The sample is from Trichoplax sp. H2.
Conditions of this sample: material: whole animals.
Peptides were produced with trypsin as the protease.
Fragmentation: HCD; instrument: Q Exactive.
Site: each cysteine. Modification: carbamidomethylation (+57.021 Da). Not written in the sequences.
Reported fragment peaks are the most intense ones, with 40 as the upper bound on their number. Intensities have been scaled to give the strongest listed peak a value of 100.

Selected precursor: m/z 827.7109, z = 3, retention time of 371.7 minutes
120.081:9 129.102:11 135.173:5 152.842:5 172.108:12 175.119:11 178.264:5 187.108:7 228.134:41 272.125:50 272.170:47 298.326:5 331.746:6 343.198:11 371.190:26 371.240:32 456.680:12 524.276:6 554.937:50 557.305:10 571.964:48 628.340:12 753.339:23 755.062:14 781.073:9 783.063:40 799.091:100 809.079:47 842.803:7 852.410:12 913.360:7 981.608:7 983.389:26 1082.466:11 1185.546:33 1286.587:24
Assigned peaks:
| m/z | ion |
|---|---|
| 175.119 | y1 |
| 272.170 | y2 |
| 371.240 | y3 |
| 456.680 | b8(2+) |
| 557.305 | y5 |
| 628.340 | y6 |
| 983.389 | b9 |
| 1082.466 | b10 |
| 1286.587 | y12 |
Peptide call: CHEDIADAAVIGIDDEEAGEVPR (highly likely)
Formula: C102H161N29O41S
Calculated mass: 2480.1125 Da
Precursor mass error: -0.7 ppm
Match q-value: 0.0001
Apparently also in the isolation window: GVDVVFDAVGGDTFEK, charge 2, m/z 827.90; its peaks: b3 272.125, b4 371.190, y7 753.339, y8 852.410, y11 1185.546